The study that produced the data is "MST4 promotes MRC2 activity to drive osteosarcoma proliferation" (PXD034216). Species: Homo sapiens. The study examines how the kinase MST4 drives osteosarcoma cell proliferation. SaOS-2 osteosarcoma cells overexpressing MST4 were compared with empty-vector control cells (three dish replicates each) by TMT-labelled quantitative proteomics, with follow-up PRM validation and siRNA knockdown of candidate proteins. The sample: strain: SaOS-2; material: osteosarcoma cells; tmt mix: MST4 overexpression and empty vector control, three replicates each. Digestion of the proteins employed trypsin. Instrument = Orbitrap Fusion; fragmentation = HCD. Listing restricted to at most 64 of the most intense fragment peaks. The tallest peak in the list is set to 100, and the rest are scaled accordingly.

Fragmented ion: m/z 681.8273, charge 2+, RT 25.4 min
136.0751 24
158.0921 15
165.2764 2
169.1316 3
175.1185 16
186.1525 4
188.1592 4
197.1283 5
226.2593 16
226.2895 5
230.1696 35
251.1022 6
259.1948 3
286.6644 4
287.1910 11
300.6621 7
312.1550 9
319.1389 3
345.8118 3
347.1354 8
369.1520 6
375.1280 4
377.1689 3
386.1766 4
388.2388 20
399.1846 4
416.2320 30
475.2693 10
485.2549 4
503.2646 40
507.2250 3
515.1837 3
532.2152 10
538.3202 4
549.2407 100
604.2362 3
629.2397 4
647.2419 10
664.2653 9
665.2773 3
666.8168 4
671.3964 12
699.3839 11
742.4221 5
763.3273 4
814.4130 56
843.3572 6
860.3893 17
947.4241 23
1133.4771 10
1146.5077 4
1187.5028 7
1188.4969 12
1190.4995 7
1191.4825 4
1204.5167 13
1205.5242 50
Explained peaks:
| m/z | ion |
|---|---|
| 136.08 | immonium Y |
| 158.09 | y1-NH3 |
| 169.13 | int. PV-CO |
| 175.12 | y1 |
| 197.13 | int. PV |
| 230.17 | tag ion |
| 259.19 | a1 |
| 287.19 | b1 |
| 312.16 | int. PVD |
| 369.15 | y4-NH3 |
| 375.13 | int. YD(-18.01)GG |
| 386.18 | y4 |
| 388.24 | a2 |
| 399.18 | int. SPVD |
| 416.23 | b2 |
| 475.27 | a3 |
| 485.25 | b3-H2O |
| 503.26 | b3 |
| 532.22 | y5-NH3 |
| 549.24 | y5 |
| 647.24 | y6-NH3 |
| 664.27 | y6 |
| 699.38 | b5 |
| 763.33 | y7 |
| 814.41 | b6 |
| 843.36 | y8-NH3 |
| 860.39 | y8 |
| 947.42 | y9 |
Proposed sequence: (+229.16)-GESPVDYD(-18.01)GGR
Reliability: 0.85
Calculated mass: 1361.6414 Da
Share of listed intensity explained: 70%
Cleavages seen: 8 of 10
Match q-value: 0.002
Source protein: Protein disulfide-isomerase A6 (PDIA6, Q15084)
Location: 246-256
Precursor neutral mass: 1361.640 Da